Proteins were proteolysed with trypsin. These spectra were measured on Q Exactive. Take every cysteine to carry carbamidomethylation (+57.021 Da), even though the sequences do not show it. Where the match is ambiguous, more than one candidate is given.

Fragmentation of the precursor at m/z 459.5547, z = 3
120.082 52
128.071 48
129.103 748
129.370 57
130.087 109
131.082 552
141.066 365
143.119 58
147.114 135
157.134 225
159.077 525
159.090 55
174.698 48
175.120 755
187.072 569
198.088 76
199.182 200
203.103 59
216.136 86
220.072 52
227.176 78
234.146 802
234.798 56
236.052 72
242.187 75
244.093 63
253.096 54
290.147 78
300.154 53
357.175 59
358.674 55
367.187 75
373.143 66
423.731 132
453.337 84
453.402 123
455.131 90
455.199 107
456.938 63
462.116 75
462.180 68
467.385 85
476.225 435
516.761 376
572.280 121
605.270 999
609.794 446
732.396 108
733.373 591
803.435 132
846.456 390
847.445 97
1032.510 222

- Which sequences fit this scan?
  - GTGEGELKEWDR: firm

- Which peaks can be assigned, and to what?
  a2+ at 131.082, b2-H2O+ at 141.066, b2+ at 159.077, imm(W) at 159.090, y1+ at 175.120, internal GE at 187.072, b3-H2O+ at 198.088, internal LK at 242.187, internal GEG at 244.093, y2+ at 290.147, internal GEL at 300.154, y5-NH3++ at 358.674, y5++ at 367.187, y6++ at 423.731, y3+ at 476.225, y8++ at 516.761, y9-H2O++ at 572.280, y4+ at 605.270, y10++ at 609.794, y5+ at 733.373, y6+ at 846.456, y8+ at 1032.510

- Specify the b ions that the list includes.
  b2.

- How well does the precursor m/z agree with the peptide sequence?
  Taking 459.5529 as the calculated m/z, the error equals +4.0 ppm.